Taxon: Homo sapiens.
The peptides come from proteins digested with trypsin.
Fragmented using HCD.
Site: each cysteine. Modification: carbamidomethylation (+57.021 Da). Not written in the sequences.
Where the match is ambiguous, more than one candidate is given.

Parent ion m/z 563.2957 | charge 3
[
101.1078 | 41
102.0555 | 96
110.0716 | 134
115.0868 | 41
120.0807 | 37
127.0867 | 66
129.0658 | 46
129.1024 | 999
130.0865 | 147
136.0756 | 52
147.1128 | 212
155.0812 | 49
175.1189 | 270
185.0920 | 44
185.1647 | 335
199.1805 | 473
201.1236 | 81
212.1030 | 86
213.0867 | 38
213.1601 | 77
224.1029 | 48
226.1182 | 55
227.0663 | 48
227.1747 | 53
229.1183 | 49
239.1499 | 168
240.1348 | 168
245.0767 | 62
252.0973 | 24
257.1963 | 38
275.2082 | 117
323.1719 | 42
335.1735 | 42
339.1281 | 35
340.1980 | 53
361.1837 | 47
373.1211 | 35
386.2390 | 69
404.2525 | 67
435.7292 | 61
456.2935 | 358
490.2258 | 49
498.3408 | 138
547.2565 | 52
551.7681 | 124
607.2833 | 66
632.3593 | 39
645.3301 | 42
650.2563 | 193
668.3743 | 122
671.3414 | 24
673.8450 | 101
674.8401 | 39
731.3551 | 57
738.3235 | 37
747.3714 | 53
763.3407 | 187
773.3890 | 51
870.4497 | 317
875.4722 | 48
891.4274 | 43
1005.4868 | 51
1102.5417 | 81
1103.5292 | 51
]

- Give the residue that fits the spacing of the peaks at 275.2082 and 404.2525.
  The two peaks differ by 129.0443; this matches glutamate (E), residue mass 129.0426.

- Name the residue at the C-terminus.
  K = lysine.

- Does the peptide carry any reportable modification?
  No reportable modification.

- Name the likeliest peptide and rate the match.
    LLDGPSTEKDLDEKK, confident

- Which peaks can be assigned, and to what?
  {"imm. K": 101.1078, "imm. E": 102.0555, "y1-H2O": 129.1024, "y1-NH3": 130.0865, "y1": 147.1128, "a2": 199.1805, "b2": 227.1747, "y2-H2O": 257.1963, "y2": 275.2082, "y3-H2O": 386.2390, "y3": 404.2525, "y5": 632.3593, "y11^2+": 645.3301, "y12^2+": 673.8450, "y13^2+": 731.3551, "y7": 875.4722}

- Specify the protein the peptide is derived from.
  Transcription elongation factor A protein 1 (TCEA1, P23193), residues 76 to 90.

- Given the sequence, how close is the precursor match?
  Against the calculated m/z of 563.2965, the error is -1.4 ppm.

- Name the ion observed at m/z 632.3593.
  The peak at m/z 632.3593 is assigned to y5, which represents the last 5 residues (LDEKK), charge 1+.

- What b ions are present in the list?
  b2.